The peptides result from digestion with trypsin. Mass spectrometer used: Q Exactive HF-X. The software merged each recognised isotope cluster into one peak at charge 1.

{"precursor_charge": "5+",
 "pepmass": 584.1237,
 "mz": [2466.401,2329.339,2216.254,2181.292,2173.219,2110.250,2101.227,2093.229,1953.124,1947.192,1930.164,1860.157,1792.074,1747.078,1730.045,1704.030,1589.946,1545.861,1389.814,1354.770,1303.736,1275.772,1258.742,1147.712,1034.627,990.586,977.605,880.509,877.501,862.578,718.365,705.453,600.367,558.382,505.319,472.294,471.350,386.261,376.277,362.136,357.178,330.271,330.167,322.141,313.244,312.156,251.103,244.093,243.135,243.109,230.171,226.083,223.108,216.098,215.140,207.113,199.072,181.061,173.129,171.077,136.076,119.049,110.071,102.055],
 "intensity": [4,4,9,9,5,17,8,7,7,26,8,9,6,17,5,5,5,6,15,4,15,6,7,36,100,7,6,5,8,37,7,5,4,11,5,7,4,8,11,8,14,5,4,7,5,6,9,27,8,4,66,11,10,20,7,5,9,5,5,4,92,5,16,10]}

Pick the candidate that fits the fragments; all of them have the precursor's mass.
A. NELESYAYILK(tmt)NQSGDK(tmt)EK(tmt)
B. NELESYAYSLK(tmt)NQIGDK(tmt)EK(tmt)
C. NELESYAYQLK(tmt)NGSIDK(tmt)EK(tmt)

Option B, NELESYAYSLK(tmt)NQIGDK(tmt)EK(tmt). A count of matched b and y ions gives 10 for A, 15 for B and 9 for C.

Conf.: very strong
Marked peaks: y1 (376.28); y2 (505.32); y3 (862.58); y4 (977.61); y5 (1034.63); y6 (1147.71); y7 (1275.77); y8 (1389.81); y9 (1747.08); y10 (1860.16); y11 (1947.19); y12 (2110.25); y13 (2181.29); b2 (244.09); b3 (357.18); y7-NH3 (1258.74); y9-NH3 (1730.05); y11-NH3 (1930.16); y12-NH3 (2093.23); b2-H2O (226.08); a2 (216.10); int(EL-CO) (215.14); int(SY-CO) (223.11); int(NQ) (243.11); int(EL) (243.14); int(SY) (251.10); int(LES-H2O) (312.16); int(SYA) (322.14); int(LES) (330.17); int(LK(tmt)) (471.35); int(SLK(tmt)) (558.38); int(K(tmt)NQ) (600.37); immonium E (102.06); immonium Y (136.08); tag ion (230.17)